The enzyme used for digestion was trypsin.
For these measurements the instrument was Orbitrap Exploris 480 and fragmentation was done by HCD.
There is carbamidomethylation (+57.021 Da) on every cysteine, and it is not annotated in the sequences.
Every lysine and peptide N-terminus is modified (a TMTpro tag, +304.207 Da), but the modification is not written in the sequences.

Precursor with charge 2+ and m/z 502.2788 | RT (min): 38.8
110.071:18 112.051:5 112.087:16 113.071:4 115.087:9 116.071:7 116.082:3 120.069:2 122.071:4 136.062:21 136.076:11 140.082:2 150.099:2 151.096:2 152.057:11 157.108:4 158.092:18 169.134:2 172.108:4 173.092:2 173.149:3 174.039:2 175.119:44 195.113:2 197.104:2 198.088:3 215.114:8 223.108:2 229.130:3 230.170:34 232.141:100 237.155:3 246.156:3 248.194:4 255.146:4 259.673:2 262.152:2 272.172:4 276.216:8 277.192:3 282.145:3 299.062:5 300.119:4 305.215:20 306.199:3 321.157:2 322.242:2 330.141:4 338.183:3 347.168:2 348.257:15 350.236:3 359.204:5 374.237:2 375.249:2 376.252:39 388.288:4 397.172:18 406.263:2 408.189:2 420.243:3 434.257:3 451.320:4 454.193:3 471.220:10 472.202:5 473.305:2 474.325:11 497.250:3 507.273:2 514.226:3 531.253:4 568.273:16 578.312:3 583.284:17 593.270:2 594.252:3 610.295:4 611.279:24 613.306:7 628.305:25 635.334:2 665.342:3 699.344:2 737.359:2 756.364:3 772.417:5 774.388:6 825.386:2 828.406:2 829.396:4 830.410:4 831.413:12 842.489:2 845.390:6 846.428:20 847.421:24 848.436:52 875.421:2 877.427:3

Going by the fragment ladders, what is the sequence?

The precursor ion at m/z 502.2788 carries charge 2+, so its neutral mass is 1002.543 Da.

y series, reading in from the C-terminus, initial value water plus a proton (19.018):
y1 175.119: +156.101 = R
y2 232.141: +57.022 = G
y3 347.168: +115.027 = D
y5 531.253: +184.085 = tentatively P + S, order unknown
y6 628.305: +97.052 = P
The whole peptide (MH+) lies 375.25 above the last y ion, matching A with the terminal +304.21

The b series is read from the N-terminus and starts from a proton (1.007):
b1 376.252: +375.245 = A with the terminal +304.21
b2 473.305: +97.053 = P
b ion 772.417: +299.112 = unidentified residues
From the final b ion to the whole peptide (MH+ minus water): 213.12 = tentatively G + R, or N + V, order unknown

So far the sequence reads AP(184.085 Da)DGR, with masses in place of the unread parts.

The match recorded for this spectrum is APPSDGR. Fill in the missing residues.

PS weighs 184.085, for the gap of 184.085.
The peptide's calculated mass is 1002.542 Da.

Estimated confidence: 95%
Peak annotations: immonium R-NH3 (112.087), y1-H2O (157.108), y1-NH3 (158.092), y1 (175.119), y2-NH3 (215.114), y2 (232.141), internal-PPS (282.145), internal-PSD (300.119), intact tag (305.215), y3-NH3 (330.141), y3 (347.168), a1 (348.257), b1 (376.252), internal-PPSD (397.172), internal-PPSDG (454.193), b2 (473.305), y5-NH3 (514.226), y5 (531.253), y6-H2O (610.295), y6-NH3 (611.279), y6 (628.305), b5 (772.417)